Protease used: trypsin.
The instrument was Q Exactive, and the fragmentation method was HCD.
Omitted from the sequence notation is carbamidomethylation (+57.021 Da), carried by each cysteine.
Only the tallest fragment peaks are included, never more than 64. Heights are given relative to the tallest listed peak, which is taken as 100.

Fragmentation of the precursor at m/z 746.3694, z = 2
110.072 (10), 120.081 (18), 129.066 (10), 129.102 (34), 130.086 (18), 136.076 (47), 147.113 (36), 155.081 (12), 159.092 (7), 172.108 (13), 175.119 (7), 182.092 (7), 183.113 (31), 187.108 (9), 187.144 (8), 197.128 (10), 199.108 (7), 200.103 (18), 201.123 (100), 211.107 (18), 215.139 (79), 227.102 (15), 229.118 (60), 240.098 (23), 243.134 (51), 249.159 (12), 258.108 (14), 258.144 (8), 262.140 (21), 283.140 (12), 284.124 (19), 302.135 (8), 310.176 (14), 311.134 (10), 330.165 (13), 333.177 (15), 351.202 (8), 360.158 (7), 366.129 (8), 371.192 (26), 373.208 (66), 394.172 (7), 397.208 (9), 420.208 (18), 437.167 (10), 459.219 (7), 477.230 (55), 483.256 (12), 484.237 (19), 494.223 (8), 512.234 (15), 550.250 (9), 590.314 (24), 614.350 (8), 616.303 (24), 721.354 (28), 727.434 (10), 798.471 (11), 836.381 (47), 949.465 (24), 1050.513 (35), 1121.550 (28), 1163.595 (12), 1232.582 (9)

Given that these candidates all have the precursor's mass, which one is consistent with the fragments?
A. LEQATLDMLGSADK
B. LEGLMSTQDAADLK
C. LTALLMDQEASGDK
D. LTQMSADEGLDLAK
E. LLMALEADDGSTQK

A, sequence LEQATLDMLGSADK. Per candidate, the matched b and y ions number 13 for A, 2 for B, 4 for C, 3 for D and 1 for E.

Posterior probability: 0.90
Fragment ions:
y1-H2O	129.102
y1-NH3	130.086
y1	147.113
int QA-CO	172.108
int QA	200.103
int LD-CO	201.123
a2	215.139
int LD	229.118
int EQ-H2O	240.098
b2	243.134
int EQ	258.108
int LGS	258.144
y2	262.140
int TLD	330.165
y3	333.177
int LDM	360.158
b3	371.192
y4	420.208
y5-H2O	459.219
y5	477.230
y6	590.314
y12-H2O++	616.303
y7	721.354
y8	836.381
y9	949.465
y10	1050.513
y11	1121.550
y12-NH3	1232.582